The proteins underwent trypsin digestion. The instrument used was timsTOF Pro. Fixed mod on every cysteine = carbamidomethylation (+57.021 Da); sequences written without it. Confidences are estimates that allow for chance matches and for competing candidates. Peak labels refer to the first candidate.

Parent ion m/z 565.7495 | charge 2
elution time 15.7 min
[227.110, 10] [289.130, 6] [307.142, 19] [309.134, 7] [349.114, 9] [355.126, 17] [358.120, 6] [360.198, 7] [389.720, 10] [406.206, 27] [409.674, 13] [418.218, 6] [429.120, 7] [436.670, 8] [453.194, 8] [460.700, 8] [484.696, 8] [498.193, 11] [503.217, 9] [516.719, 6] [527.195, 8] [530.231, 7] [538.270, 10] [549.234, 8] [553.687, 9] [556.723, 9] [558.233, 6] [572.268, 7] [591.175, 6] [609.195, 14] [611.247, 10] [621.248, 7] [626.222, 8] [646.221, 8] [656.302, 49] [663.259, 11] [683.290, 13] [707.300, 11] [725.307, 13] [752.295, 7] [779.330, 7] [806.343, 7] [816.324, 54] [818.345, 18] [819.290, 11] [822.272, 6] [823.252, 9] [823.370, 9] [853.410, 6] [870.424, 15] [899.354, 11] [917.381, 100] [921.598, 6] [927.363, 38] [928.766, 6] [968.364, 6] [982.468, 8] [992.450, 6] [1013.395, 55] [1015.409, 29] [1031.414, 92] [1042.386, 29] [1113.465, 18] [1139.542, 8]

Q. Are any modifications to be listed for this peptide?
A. No, none to report.

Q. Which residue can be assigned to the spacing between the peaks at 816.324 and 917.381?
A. The gap is 101.057, which matches threonine (T), residue mass 101.048.

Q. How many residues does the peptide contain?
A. It contains 9 residues.

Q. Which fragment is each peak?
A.
307.142  y2 +CK
406.206  y3 +V
656.302  y5 +SY
816.324  y6 +C
917.381  y7 +T
1031.414  y8 +N
289.130  y2-H2O
899.354  y7-H2O
1013.395  y8-H2O
806.343  b7-H2O
349.114  int(TCS)

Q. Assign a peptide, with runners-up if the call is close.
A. VNTCSYVCK
How sure: secure, 99%

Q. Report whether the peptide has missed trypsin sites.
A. There are none.

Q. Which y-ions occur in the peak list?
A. y2, y3, y5, y6, y7 and y8.

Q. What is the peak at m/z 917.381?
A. The ion at m/z 917.381 is y7, corresponding to the last 7 residues (TCSYVCK), charge 1+.

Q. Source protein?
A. Fibroin 2C (A0A8K1W4D4), residues 45 to 53.